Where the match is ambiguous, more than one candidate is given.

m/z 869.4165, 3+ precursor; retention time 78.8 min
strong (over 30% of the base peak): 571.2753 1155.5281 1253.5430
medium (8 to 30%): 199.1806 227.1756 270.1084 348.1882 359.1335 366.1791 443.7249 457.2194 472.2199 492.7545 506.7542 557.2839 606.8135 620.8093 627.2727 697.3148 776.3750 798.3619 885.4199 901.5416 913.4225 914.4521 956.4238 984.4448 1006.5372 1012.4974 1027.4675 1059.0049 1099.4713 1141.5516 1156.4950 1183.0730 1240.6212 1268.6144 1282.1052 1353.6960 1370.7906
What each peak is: 270.11 PGD internal, 348.19 y3, 359.13 GDW internal, 366.18 HLD internal, 457.22 b7^2, 506.75 b8^2, 571.28 b9^2, 620.81 b10^2, 627.27 y11^2, 697.31 y6, 776.38 b6, 798.36 y7, 913.42 b7, 984.44 y8, 1012.50 b8, 1099.47 y9, 1141.55 b9, 1156.50 y10, 1240.62 b10, 1253.54 y11, 1353.70 b11
Peptide call: (pyro)-QWLHLDHVEVLPGDWTSFDNSK
Reliability: near certain, 99%
Calculated monoisotopic mass: 2605.2238 Da | Precursor error: +1.5 ppm | Measured neutral mass: 2605.228 Da | Order not fixed by the main ion series: Q1-D6, S17-D19, N20-K22

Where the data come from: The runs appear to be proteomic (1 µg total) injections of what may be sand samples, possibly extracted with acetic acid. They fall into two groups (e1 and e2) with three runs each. Protein cleavage by trypsin. Fragmented using HCD.